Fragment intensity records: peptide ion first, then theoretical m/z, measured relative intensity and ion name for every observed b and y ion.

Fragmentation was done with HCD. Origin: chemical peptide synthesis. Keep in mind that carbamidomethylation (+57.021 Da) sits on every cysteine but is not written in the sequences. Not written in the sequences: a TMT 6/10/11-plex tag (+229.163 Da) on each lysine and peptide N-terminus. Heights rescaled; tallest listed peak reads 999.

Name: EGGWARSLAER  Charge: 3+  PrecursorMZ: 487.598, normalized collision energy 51
175.119 : 999 (y1); 304.162 : 80 (y2); 359.213 : 280 (b1); 375.199 : 190 (y3); 401.730 : 10 (y7++); 416.234 : 370 (b2);
443.740 : 140 (b6++); 473.256 : 809 (b3); 487.256 : 40 (b7++); 488.283 : 110 (y4); 543.798 : 30 (b8++); 551.791 : 10 (y10++);
575.315 : 300 (y5); 579.317 : 20 (b9++); 659.335 : 220 (b4); 730.372 : 90 (b5); 886.473 : 10 (b6); 973.505 : 30 (b7)

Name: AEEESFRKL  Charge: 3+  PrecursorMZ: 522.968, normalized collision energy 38
301.207 : 125 (b1); 430.250 : 500 (b2); 440.284 : 999 (y5++); 489.360 : 624 (y2); 504.806 : 624 (y6++); 559.292 : 749 (b3);
569.327 : 375 (y7++); 633.848 : 250 (y8++); 688.335 : 749 (b4); 775.367 : 375 (b5)

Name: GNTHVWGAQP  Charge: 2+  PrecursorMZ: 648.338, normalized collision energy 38
116.071 : 91 (y1); 287.192 : 20 (b1); 369.708 : 414 (b5++); 401.235 : 71 (b2); 462.748 : 101 (b6++); 491.259 : 999 (b7++);
502.282 : 323 (b3); 526.777 : 222 (b8++); 590.807 : 30 (b9++); 738.410 : 293 (b5); 924.489 : 20 (b6); 981.510 : 50 (b7);
1052.547 : 20 (b8)

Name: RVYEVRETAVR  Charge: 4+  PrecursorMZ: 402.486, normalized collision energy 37
175.119 : 939 (y1); 193.639 : 290 (b1++); 243.174 : 60 (b2++); 274.187 : 310 (y2); 324.705 : 250 (b3++); 344.877 : 130 (b6+++);
345.224 : 619 (y3); 366.212 : 80 (y6++); 386.271 : 50 (b1); 387.891 : 60 (b7+++); 389.226 : 959 (b4++); 415.746 : 999 (y7++);
421.573 : 180 (b8+++); 438.761 : 270 (b5++); 445.252 : 110 (b9+++); 446.272 : 599 (y4); 478.275 : 80 (b10+++); 480.267 : 470 (y8++);
561.799 : 569 (y9++); 575.315 : 579 (y5); 581.333 : 40 (b7++); 611.333 : 280 (y10++); 631.856 : 100 (b8++); 667.375 : 60 (b9++);
777.446 : 250 (b4); 876.514 : 80 (b5)

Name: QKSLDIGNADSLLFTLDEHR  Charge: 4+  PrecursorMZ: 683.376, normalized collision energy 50
120.081 : 280 (Imm-F); 175.119 : 250 (y1); 186.087 : 30 (y4+++); 312.178 : 190 (y2); 358.229 : 60 (b1); 401.763 : 80 (b3++);
441.220 : 130 (y3); 458.305 : 70 (b4++); 515.818 : 999 (b5++); 556.247 : 60 (y4); 572.361 : 90 (b6++); 600.871 : 190 (b7++);
657.893 : 200 (b8++); 669.331 : 50 (y5); 693.411 : 40 (b9++); 715.487 : 20 (b2); 750.925 : 130 (b10++); 770.379 : 80 (y6);
794.441 : 20 (b11++); 802.519 : 20 (b3); 915.603 : 10 (b4); 917.448 : 70 (y7); 1030.630 : 70 (b5); 1200.735 : 20 (b7);
1314.778 : 10 (b8)

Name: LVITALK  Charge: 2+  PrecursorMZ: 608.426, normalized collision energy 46
343.254 : 999 (b1); 376.276 : 430 (y1); 442.323 : 729 (b2); 489.360 : 250 (y2); 555.407 : 300 (b3); 560.397 : 220 (y3);
656.454 : 250 (b4); 661.445 : 270 (y4); 727.492 : 130 (b5); 774.529 : 130 (y5); 840.576 : 40 (b6); 873.597 : 80 (y6)